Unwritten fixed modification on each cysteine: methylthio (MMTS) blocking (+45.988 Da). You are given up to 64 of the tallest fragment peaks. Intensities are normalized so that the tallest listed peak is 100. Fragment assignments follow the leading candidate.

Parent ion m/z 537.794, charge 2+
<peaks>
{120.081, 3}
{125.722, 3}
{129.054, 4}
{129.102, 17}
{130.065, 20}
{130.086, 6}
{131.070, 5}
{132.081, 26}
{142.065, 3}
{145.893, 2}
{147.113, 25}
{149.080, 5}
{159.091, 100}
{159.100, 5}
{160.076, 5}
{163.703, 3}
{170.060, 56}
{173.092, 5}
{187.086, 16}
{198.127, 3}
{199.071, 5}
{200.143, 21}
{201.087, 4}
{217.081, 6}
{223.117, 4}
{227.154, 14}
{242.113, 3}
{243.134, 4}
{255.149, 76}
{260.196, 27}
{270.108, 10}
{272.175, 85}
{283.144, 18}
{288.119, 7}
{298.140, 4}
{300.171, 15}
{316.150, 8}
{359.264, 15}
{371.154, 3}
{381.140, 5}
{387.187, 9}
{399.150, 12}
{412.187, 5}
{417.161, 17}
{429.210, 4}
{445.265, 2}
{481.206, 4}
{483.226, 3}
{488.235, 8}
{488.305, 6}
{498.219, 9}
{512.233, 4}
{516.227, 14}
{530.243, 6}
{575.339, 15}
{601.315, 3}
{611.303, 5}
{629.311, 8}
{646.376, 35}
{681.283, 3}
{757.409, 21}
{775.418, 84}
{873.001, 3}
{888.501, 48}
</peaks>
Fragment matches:
129.102,y1-H2O
130.086,y1-NH3
147.113,y1
159.091,immonium W
173.092,int EA-CO
199.071,int SE-H2O
201.087,int EA
217.081,int SE
243.134,int LE
260.196,y2
270.108,int EAS-H2O
272.175,a2
288.119,int EAS
298.140,int SEV-H2O
300.171,b2
316.150,int SEV
359.264,y3
387.187,int ASEV
417.161,int EASE
429.210,b3
488.305,y4
575.339,y5
646.376,y6
757.409,y7-H2O
775.418,y7
888.501,y8
Best hit: WLEASEVLK
Estimated probability: 99%
Modified residues: none | Elemental formula: C50H79N11O15 | Protein match: FAD/NAD(P)-binding domain-containing protein (AXG93_3833s1250, A0A176VN79) | Protein's organism: Marchantia polymorpha

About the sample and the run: Organism(s): Marchantia polymorpha. Proteins were digested with trypsin. Measured on Orbitrap Exploris 480 (HCD).